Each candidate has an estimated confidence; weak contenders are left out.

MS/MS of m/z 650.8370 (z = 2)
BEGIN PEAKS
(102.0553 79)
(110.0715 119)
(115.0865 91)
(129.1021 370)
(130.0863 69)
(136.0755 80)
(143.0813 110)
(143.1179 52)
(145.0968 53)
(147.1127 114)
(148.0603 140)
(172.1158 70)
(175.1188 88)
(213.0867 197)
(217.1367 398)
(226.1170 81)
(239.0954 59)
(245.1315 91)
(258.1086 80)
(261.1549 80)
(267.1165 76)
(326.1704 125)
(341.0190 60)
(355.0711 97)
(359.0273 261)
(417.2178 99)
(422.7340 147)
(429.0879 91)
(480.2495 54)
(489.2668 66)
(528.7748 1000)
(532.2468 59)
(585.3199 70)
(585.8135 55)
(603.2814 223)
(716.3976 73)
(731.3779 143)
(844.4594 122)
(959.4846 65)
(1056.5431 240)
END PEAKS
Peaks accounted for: 175.1188 is y_1 +R, 417.2178 is y_3 +NQ, 532.2468 is y_4 +D, 603.2814 is y_5 +A, 731.3779 is y_6 +K, 844.4594 is y_7 +L, 422.7340 is y_7²⁺, 959.4846 is y_8 +D, 480.2495 is y_8²⁺, 1056.5431 is y_9 +P, 528.7748 is y_9²⁺, 585.3199 is y_10²⁺ +L, 245.1315 is b_2 +ML, 217.1367 is a_2, 213.0867 is int. PD, 326.1704 is int. LPD
Top hit: MLPDLKADNQR
Assignment confidence: firm
Modified residues: none
Elemental formula: C54H93N17O18S
Monoisotopic mass: 1299.6605 Da
Bond coverage: 9 of 10
Neutral mass: 1299.659 Da
Order not shown by the fragments: N9-Q10

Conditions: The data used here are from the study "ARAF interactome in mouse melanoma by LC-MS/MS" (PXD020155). The sample analysed here came from Mus musculus. Digestion: trypsin. Spectra were recorded on Q Exactive HF-X using HCD fragmentation.